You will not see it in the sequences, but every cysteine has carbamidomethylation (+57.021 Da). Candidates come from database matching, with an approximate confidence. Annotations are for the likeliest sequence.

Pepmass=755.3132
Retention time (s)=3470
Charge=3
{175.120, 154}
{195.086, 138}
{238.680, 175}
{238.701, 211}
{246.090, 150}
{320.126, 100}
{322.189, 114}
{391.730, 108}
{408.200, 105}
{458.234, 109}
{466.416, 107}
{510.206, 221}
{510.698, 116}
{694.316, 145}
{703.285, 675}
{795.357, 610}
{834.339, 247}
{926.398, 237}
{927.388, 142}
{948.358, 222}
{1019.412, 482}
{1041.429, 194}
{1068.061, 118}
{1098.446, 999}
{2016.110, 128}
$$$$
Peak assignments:
y1+: 175.120
b2+: 195.086
internal-MN: 246.090
y2+: 322.189
b9++: 510.206
y5+: 694.316
b6+: 703.285
y6+: 795.357
b7+: 834.339
y7+: 926.398
b8+: 948.358
b9+: 1019.412
y8+: 1041.429
y9+: 1098.446
Best hit: HGFTMEMNAFGDMTNEEFR (99%)
PTMs: none
Molecular formula: C96H138N26O32S3
Theoretical neutral mass: 2262.9133 Da
Taxon: Rattus norvegicus
Measured neutral mass: 2262.918 Da

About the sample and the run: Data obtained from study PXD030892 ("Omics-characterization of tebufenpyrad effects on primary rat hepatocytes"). The sample derives from Rattus norvegicus. Enzyme used for proteolysis: trypsin. The mass spectrometer was Q Exactive.